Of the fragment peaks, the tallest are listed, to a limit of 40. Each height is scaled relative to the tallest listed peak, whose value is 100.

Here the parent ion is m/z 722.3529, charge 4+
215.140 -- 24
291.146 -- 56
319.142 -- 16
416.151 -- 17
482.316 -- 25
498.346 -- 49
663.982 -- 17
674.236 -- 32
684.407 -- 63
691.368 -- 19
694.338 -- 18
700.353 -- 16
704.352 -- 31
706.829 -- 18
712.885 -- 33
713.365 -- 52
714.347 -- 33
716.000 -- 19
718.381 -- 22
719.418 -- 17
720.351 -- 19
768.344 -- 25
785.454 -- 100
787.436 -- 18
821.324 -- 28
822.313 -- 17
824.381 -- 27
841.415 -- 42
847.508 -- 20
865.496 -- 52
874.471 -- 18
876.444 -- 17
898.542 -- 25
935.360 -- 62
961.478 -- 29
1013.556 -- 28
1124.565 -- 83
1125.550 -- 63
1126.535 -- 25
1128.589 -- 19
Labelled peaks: nothing assigned
Call: no peptide assigned
Observed mass: 2885.382 Da

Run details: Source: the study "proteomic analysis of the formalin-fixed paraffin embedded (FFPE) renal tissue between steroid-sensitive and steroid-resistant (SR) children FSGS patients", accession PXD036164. Origin (species): Homo sapiens. Conditions of this sample: material: kidney biopsy, formalin-fixed paraffin-embedded; clinical group: focal segmental glomerulosclerosis (children). Enzyme: trypsin. Fragmentation by HCD; spectra measured on Q Exactive HF.